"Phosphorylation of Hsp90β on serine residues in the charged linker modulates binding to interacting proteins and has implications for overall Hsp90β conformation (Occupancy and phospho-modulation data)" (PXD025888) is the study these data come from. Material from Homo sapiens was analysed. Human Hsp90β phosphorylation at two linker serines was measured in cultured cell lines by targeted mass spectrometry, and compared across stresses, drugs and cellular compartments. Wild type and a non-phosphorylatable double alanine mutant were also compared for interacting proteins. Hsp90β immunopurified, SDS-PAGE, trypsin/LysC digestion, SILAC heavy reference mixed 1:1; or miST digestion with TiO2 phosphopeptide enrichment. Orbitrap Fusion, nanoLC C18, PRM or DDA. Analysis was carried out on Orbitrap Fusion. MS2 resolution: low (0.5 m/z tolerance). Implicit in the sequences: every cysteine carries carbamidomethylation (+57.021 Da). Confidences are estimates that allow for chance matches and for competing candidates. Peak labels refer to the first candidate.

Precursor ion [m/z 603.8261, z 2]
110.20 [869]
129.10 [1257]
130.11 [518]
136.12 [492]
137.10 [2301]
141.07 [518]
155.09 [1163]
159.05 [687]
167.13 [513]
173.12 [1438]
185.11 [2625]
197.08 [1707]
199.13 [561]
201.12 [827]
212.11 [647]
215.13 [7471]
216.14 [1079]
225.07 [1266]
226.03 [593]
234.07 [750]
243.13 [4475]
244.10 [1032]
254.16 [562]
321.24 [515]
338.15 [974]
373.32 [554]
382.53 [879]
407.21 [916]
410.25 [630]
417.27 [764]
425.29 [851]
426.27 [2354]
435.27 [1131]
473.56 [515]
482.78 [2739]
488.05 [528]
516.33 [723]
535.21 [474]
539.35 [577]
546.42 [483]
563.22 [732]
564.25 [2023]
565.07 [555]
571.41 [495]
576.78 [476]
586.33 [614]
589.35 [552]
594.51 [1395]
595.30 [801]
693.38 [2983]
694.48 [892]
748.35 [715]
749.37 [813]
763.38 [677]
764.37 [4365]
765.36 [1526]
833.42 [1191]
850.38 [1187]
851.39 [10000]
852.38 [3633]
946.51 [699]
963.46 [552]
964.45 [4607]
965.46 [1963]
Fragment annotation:
| m/z | ion |
|---|---|
| 185.11 | y1 +R[+10.0083] |
| 321.24 | y2 +K[+8.0142] |
| 435.27 | y3 +N |
| 564.25 | y4 +E |
| 693.38 | y5 +E |
| 764.37 | y6 +A |
| 851.39 | y7 +S |
| 426.27 | y7(2+) |
| 964.45 | y8 +L |
| 482.78 | y8(2+) |
| 539.35 | y9(2+) +L |
| 243.13 | b2 +EL |
| 167.13 | y1-H2O |
| 833.42 | y7-H2O |
| 946.51 | y8-H2O |
| 225.07 | b2-H2O |
| 338.15 | b3-H2O |
| 425.29 | b4-H2O |
| 215.13 | a2 |
| 565.07 | y4 13C |
| 694.48 | y5 13C |
| 765.36 | y6 13C |
| 852.38 | y7 13C |
| 965.46 | y8 13C |
Best hit: ELLSAEENK[+8.0142]R[+10.0083] [confident]
Modifications: a heavy SILAC label on K9 and a heavy SILAC label on R10
Elemental formula: C37[13C]12H85N9[15N]6O19
Theoretical neutral mass: 1205.6371 Da
Mass error: +0.5 ppm
Bonds covered: 9 of 9
From protein: SAFB-like transcription modulator (SLTM, Q9NWH9)
Protein's organism: Homo sapiens
Stretches of unproven order: none